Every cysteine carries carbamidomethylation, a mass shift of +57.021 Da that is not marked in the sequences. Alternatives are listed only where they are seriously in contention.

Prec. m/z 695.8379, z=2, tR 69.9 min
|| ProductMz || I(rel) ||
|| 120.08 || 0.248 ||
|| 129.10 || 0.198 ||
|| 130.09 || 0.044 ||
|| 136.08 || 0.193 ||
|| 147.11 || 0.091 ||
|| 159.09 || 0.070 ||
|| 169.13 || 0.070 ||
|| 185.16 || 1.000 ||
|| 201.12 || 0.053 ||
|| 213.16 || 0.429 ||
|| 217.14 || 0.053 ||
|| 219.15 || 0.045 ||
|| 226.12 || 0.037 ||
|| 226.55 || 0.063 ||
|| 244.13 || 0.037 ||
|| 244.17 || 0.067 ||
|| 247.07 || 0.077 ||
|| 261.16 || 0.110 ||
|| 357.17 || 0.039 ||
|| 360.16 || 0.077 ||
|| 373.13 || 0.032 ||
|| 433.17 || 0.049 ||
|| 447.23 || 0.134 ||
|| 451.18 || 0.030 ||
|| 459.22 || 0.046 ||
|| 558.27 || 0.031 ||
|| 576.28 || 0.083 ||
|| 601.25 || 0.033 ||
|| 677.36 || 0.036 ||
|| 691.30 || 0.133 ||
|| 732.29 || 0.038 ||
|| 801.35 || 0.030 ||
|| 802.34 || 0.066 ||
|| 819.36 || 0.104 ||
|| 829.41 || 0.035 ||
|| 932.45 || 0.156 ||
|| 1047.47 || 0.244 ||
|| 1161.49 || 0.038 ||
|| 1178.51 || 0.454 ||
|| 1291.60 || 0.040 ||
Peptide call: VIMDLQDEWNK
How sure: 0.99
PTMs: none
Calculated monoisotopic mass: 1389.6599 Da
Error: +1.0 ppm
Matched intensity: 78%
Taxon: Fervidobacterium pennivorans
Measured neutral mass: 1389.661 Da
Identified fragments: 147.11 -> y1, 261.16 -> y2, 447.23 -> y3, 576.28 -> y4, 691.30 -> y5, 819.36 -> y6, 932.45 -> y7, 1047.47 -> y8, 1178.51 -> y9, 1291.60 -> y10, 213.16 -> b2, 459.22 -> b4, 129.10 -> y1-H2O, 130.09 -> y1-NH3, 244.13 -> y2-NH3, 558.27 -> y4-H2O, 801.35 -> y6-H2O, 802.34 -> y6-NH3, 1161.49 -> y9-NH3, 185.16 -> a2, 247.07 -> int. MD, 357.17 -> int. DLQ, 360.16 -> int. IMD, 373.13 -> int. QDE, 159.09 -> Imm-W

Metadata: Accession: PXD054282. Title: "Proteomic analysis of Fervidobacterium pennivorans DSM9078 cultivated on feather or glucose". In terms of species, the sample is from Fervidobacterium pennivorans DSM 9078. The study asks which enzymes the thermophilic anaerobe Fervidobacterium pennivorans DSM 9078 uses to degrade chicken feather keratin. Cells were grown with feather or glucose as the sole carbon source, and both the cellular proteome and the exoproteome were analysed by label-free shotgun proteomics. The protease here was trypsin. The instrument was Orbitrap Exploris 480.